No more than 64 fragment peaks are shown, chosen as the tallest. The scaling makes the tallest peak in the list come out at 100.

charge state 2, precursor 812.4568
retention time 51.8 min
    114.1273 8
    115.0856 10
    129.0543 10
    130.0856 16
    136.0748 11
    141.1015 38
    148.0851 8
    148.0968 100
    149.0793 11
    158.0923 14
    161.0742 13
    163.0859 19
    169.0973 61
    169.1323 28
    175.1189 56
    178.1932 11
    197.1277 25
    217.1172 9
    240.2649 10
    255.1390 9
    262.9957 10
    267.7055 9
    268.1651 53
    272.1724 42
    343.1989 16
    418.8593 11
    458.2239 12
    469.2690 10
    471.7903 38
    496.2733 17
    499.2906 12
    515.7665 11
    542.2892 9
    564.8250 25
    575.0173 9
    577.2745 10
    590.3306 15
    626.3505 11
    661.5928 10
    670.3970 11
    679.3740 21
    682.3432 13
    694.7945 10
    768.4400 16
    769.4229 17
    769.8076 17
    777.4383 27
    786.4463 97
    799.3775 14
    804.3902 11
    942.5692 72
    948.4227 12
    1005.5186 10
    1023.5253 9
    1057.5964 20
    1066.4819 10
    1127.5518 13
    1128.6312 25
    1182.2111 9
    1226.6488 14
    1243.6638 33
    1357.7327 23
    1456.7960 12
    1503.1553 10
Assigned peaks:
m/z 175.1189: y1+
m/z 590.3306: y5+
m/z 786.4463: y7+
m/z 942.5692: y8+
m/z 471.7903: y8++
m/z 1057.5964: y9+
m/z 1128.6312: y10+
m/z 564.8250: y10++
m/z 1243.6638: y11+
m/z 169.0973: b2+
m/z 268.1651: b3+
m/z 496.2733: b5+
m/z 682.3432: b7+
m/z 158.0923: y1-NH3+
m/z 768.4400: y7-H2O+
m/z 769.4229: y7-NH3+
m/z 1226.6488: y11-NH3+
m/z 141.1015: a2+
m/z 169.1323: int PV-CO
m/z 197.1277: int PV
m/z 343.1989: int ADK(+28.03)
m/z 458.2239: int DADK(+28.03)
Best hit: APVIDADK(+28.03)PVSSQLR (confidence 90%)
Mods: dimethylation on K8
Chemical formula: C71H122N20O23
Precursor mass error: -0.1 ppm
Bonds covered: 9 of 14
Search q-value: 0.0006
From protein: Cytoplasmic dynein 1 heavy chain 1 (Dync1h1, Q9JHU4)

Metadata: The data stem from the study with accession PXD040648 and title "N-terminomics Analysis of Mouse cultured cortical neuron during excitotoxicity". Sample: Mus musculus. Conditions of this sample: strain: C57BL/6; material: primary cortical neurons (embryonic, 7 days in vitro); medium: neurobasal medium with B27; extract: N-terminal peptide enrichment (TAILS); fraction: fraction 1. The peptides result from digestion with trypsin. Note that the data were acquired on LTQ Orbitrap with HCD fragmentation.